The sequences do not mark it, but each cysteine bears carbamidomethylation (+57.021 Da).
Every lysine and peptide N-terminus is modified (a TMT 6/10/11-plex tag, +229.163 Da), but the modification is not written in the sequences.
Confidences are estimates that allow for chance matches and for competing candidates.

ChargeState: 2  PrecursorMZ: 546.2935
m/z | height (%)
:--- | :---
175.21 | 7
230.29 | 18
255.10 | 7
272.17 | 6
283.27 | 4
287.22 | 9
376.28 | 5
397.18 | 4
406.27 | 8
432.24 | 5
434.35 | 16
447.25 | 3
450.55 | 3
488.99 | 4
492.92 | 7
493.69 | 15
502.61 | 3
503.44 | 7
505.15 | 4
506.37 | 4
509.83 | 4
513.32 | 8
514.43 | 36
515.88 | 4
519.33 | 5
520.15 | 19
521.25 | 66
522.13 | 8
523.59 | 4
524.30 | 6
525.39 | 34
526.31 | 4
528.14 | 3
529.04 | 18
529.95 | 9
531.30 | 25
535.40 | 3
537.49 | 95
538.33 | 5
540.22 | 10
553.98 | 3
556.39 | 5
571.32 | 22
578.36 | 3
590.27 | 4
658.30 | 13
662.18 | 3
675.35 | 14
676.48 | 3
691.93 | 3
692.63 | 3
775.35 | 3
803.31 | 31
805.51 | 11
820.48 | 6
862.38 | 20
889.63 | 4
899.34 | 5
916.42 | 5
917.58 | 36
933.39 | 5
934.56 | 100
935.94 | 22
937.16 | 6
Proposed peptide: GFSPGQNR
How sure: almost certain
Chemical formula: C44[13C]4H75N14[15N]O14 | Monoisotopic mass: 1090.5722 Da | Bond coverage: 6 of 7 | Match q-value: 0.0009 | From protein: non-specific serine/threonine protein kinase (PAPYR_1047, A0ABQ8UTG0) | Location: 82-89
Ions assigned: y1 at 175.21; y2-NH3 at 272.17; b1 at 287.22; a2 at 406.27; b2 at 434.35; b3-H2O at 503.44; b3 at 521.25; b3 M+1 at 522.13; precursor-H2O++ at 537.49; y5 at 571.32; y6 at 658.30; b5 at 675.35; b5 M+1 at 676.48; b6 at 803.31; y7 at 805.51; b7 at 917.58

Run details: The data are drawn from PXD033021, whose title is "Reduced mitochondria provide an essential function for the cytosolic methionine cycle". Origin (species): Paratrimastix pyriformis. Proteolytic enzyme: trypsin. The spectra come from Orbitrap Fusion, and fragmentation was by CID. Expect fragment mass errors of up to 0.5 m/z.